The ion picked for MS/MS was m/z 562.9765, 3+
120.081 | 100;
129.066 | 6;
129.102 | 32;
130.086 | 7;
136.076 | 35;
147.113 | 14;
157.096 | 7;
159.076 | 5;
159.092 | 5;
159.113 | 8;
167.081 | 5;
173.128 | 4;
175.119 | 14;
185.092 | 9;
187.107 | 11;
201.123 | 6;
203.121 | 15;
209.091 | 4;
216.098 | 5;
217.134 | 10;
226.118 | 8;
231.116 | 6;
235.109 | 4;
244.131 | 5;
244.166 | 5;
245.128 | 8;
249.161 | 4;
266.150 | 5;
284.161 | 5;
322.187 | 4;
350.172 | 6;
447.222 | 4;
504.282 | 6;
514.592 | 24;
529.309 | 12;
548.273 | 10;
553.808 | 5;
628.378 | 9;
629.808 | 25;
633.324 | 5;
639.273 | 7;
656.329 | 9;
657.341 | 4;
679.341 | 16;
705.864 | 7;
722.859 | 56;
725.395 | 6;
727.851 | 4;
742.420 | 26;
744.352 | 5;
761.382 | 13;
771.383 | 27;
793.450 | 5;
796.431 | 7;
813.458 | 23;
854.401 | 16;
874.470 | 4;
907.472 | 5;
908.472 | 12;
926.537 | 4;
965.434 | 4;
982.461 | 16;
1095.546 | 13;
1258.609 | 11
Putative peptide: DKLFEQIANVERPK
Estimated confidence: 0.99
Modifications: none
Formula: C75H123N21O23
Monoisotopic mass: 1685.9101 Da
Cleavages seen: 10 of 13
Residues whose order the peaks leave open: D1-K2, L3-F4, E11-R12
Assigned peaks:
y1 147.113
y2 244.166
y4 529.309
y5 628.378
y6 742.420
y7 813.458
y8 926.537
b2 244.131
b4 504.282
b5 633.324
b6 761.382
b7 874.470
y1-H2O 129.102
y1-NH3 130.086
y6-NH3 725.395
y7-NH3 796.431
y11-NH3²⁺ 657.341
b2-H2O 226.118
b6-NH3 744.352
Imm-F 120.081

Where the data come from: Digestion: trypsin. Run on Q Exactive HF, fragmented with HCD.